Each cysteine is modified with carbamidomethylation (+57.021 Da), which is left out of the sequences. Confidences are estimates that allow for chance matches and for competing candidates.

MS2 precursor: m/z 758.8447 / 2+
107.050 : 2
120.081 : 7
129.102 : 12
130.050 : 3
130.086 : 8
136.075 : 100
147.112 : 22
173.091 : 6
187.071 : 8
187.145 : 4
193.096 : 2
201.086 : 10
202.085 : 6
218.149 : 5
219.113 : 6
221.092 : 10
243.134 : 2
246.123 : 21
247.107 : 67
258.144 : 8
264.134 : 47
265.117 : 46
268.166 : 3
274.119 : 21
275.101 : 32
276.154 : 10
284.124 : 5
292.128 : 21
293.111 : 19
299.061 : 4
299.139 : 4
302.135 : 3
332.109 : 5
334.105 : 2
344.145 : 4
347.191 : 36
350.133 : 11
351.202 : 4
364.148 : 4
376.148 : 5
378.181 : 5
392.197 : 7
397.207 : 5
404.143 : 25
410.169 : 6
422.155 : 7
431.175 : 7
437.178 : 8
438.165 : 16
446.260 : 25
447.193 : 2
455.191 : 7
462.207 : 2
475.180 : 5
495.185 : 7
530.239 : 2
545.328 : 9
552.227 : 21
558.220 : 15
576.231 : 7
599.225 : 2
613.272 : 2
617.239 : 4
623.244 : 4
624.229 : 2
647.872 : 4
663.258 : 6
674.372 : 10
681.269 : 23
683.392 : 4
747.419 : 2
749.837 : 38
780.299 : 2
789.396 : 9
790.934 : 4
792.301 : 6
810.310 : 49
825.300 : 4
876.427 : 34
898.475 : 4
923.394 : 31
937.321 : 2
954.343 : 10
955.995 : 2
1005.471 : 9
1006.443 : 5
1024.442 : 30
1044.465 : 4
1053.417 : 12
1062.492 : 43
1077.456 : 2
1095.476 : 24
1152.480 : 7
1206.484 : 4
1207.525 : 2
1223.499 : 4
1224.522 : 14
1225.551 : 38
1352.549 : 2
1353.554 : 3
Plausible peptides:
1. QYYGESDEVVAEK	99%
PTMs: none | Formula: C66H97N15O26 | Mass error: +1.3 ppm | Cleavages seen: 11 of 12 | Organism: Toxoplasma gondii | Residues whose order the peaks leave open: Q1-Y2
What each peak is: y1 = 147.112 | y2 = 276.154 | y3 = 347.191 | y4 = 446.260 | y5 = 545.328 | y6 = 674.372 | y7 = 789.396 | y8 = 876.427 | y9 = 1005.471 | y10 = 1062.492 | y11 = 1225.551 | b2 = 292.128 | b3 = 455.191 | y1-H2O = 129.102 | y1-NH3 = 130.086 | y2-H2O = 258.144 | b2-H2O = 274.119 | b2-NH3 = 275.101 | b3-H2O = 437.178 | b3-NH3 = 438.165 | b4-NH3 = 495.185 | b5-H2O = 623.244 | b5-NH3 = 624.229 | b7-H2O = 825.300 | b8-H2O = 954.343 | b9-H2O = 1053.417 | b10-H2O = 1152.480 | b12-H2O = 1352.549 | b12-NH3 = 1353.554 | a2 = 264.134 | prec-H2O++ = 749.837 | AE-CO internal = 173.091 | GE internal = 187.071 | YG-CO internal = 193.096 | AE internal = 201.086 | YG internal = 221.092 | ESD internal = 332.109 | DEV internal = 344.145 | YGE internal = 350.133 | SDEV internal = 431.175 | Imm-Y = 136.075

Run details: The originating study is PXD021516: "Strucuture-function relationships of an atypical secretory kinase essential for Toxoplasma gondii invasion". Species: Toxoplasma gondii GT1. Protease used: trypsin. Which instrument? Q Exactive Plus.